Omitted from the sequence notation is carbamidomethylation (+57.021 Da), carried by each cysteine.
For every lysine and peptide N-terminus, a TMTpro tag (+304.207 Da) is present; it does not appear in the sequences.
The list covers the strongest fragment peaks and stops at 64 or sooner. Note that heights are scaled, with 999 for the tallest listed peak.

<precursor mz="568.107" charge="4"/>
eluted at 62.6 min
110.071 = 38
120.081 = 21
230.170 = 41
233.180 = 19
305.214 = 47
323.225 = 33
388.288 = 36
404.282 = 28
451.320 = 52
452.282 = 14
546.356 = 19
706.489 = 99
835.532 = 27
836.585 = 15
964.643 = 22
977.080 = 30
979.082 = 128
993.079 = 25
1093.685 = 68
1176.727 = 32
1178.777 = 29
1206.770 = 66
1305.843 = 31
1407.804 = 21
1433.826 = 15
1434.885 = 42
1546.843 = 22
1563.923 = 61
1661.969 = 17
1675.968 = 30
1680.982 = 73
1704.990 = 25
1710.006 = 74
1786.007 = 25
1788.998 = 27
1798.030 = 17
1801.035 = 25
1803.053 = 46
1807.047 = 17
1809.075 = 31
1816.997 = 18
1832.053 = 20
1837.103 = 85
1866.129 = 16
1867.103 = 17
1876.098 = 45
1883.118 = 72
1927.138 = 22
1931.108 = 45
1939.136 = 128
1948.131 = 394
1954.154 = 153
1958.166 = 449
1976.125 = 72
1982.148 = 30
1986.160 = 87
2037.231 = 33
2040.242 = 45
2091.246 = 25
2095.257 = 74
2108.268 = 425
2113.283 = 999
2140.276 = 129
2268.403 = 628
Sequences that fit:
  VKQELVEEVRK (prob. 90%)
Modifications: only the fixed ones
Elemental formula: C83[13C]21H180N20[15N]6O28
Matched intensity: 12%
Cleavages seen: 9 of 10
Peak assignments:
305.214: tag ion
404.282: b1
451.320: y1
706.489: y3
835.532: y4
836.585: b2
964.643: b3
1093.685: b4
1176.727: y7
1178.777: a5
1206.770: b5
1305.843: b6
1433.826: y9
1434.885: b7
1563.923: b8
1866.129: y10

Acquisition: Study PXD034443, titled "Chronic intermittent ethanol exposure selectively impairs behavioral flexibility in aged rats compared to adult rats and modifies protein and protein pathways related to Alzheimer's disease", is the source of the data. The sample was taken from Rattus norvegicus. The sample: material: hippocampus; time: young adult (8 weeks old at start); tmt mix: ethanol gavage and water gavage rats; fraction: 7. The proteins underwent trypsin digestion. Recorded on Q Exactive HF.